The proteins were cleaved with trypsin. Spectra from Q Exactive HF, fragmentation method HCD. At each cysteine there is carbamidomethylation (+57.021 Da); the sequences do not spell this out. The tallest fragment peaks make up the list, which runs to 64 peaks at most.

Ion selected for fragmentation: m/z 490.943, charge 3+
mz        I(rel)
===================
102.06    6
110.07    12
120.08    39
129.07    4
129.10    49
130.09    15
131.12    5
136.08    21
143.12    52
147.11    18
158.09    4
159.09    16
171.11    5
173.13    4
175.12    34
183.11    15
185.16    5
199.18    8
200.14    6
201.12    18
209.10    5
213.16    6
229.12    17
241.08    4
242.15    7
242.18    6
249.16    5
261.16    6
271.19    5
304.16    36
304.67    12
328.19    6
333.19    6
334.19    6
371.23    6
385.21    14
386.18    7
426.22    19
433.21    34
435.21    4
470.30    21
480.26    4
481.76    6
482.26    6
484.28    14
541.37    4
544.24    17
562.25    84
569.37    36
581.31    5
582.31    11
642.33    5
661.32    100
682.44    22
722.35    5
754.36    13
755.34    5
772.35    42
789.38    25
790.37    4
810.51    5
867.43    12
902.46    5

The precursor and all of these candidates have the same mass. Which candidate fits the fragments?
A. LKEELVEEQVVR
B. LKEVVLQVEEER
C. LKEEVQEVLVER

B
Matched b and y ions by option: 3 for A, 13 for B and 4 for C.

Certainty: 0.99
Labelled peaks: [(175.12, "y_1"), (304.16, "y_2"), (433.21, "y_3"), (562.25, "y_4"), (661.32, "y_5"), (789.38, "y_6"), (902.46, "y_7"), (242.18, "b_2"), (371.23, "b_3"), (470.30, "b_4"), (569.37, "b_5"), (682.44, "b_6"), (810.51, "b_7"), (158.09, "y_1-NH3"), (544.24, "y_4-H2O"), (772.35, "y_6-NH3"), (386.18, "y_6-H2O^2"), (541.37, "a_5"), (185.16, "internal VL-CO"), (201.12, "internal EV-CO"), (213.16, "internal VL"), (229.12, "internal EV"), (242.15, "internal LQ"), (328.19, "internal EVV"), (102.06, "immonium E")]